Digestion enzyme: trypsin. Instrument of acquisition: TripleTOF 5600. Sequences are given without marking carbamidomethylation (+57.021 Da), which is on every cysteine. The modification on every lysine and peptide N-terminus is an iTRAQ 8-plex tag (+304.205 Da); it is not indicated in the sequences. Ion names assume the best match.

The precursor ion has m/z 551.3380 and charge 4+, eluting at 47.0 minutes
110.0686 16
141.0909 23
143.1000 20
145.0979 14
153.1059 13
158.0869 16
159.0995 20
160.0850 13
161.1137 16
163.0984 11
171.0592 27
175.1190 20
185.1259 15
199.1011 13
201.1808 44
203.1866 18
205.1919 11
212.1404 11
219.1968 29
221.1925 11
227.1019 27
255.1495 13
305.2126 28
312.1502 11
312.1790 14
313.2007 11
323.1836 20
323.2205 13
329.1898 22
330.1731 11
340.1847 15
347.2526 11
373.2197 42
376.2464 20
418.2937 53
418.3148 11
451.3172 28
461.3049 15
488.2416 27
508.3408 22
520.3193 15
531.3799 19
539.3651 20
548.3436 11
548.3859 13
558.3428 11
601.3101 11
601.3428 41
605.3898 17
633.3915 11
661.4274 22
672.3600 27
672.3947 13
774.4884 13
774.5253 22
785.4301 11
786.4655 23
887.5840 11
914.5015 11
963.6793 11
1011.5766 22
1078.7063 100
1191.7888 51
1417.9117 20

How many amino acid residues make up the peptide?
The peptide has 14 residues.

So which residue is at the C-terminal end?
Arginine, symbol R.

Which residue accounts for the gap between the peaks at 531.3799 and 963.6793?
It works out to 432.2994, which fits lysine (K) with an iTRAQ 8-plex tag (residue mass 432.3003).

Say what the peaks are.
175.1190 -> y1 +R, 373.2197 -> y3 +TP, 488.2416 -> y4 +D, 672.3600 -> y6 +AL, 914.5015 -> y8 +EL, 418.2937 -> b1 +L, 531.3799 -> b2 +L, 963.6793 -> b3 +K, 1078.7063 -> b4 +D, 1191.7888 -> b5 +L, 255.1495 -> y2-NH3, 340.1847 -> int(LPE), 305.2126 -> tag ion

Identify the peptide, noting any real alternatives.
LLKDLPELALDTPR - 99%

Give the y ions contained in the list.
y1, y3, y4, y6 and y8.

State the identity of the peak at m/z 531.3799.
The annotation at m/z 531.3799 is b2, which stands for the first 2 residues (LL), charge 1+.

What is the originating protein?
Programmed cell death protein 4 (Pdcd4, Q61823), residues 243 to 256.

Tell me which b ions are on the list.
b1, b2, b3, b4 and b5.